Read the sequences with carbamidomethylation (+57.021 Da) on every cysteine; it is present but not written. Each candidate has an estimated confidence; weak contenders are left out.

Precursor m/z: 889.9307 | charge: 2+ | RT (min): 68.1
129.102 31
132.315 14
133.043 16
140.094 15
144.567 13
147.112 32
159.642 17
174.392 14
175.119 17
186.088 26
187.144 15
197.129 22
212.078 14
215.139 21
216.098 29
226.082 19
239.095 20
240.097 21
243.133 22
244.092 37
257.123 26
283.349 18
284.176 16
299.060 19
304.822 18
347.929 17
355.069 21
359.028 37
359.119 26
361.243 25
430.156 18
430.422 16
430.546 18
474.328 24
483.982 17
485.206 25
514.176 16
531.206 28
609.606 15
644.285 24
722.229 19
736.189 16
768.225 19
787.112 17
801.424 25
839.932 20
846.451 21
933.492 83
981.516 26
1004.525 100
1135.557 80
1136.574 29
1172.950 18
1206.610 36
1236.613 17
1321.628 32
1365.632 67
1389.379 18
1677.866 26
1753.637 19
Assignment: LTNEDAMASNEELTIK (confidence 99%)
Molecular formula: C73H123N19O30S; Error: +3.6 ppm; Share of listed intensity explained: 39%; Measured neutral mass: 1777.847 Da; Stretches of unproven order: L1-T2, N3-E4, N10-E12, T14-I15
Peak assignments:
129.10  y1-H2O
147.11  y1
187.14  a2
197.13  b2-H2O
215.14  b2
359.12  internal-NED
361.24  y3
430.16  internal-NEDA
474.33  y4
644.29  b6
846.45  y7
933.49  y8
1004.53  y9
1135.56  y10
1206.61  y11
1321.63  y12

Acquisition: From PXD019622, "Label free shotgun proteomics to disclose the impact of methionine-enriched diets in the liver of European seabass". The material is from Dicentrarchus labrax. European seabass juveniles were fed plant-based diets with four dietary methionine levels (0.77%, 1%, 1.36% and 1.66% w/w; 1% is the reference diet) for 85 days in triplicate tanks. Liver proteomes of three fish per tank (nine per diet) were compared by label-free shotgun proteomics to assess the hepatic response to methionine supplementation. The sample: material: liver; time: 85 days of feeding. The enzyme used for digestion was trypsin. Instrument used: Q Exactive.